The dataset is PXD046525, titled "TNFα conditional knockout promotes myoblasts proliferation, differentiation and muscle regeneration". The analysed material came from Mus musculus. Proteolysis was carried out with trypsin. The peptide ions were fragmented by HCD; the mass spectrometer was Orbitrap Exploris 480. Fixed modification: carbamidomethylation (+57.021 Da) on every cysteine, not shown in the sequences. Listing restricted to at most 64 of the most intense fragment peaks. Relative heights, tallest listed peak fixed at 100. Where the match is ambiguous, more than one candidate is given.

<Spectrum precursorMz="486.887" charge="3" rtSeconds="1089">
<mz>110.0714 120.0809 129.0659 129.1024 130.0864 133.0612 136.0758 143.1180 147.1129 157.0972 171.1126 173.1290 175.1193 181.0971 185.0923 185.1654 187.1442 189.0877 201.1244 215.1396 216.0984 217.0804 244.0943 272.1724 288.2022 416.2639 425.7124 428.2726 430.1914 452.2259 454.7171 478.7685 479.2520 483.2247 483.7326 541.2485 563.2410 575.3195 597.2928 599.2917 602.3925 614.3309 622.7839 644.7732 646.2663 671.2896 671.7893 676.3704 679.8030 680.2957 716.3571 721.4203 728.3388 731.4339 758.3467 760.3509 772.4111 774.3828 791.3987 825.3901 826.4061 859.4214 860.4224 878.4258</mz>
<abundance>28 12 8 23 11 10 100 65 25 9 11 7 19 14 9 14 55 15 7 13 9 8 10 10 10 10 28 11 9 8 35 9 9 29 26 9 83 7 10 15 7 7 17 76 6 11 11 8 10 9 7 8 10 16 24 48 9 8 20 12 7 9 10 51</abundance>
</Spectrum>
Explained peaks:
  175.12 y1
  272.17 y2
  428.27 y3
  425.71 y7^2
  483.22 y8^2
  563.24 y9^2
  644.77 y10^2
  171.11 b2
  143.12 a2
  136.08 imm. Y
Peptide: GLYCDYSGDRPR
Assignment confidence: near certain
Mods: only the fixed ones; Monoisotopic mass: 1457.6358 Da; Source protein: CCN family member 4 (Ccn4, O54775); Residues: 98-109; Protein's organism: Mus musculus; Order taken from the database: G1-L2, Y6-D9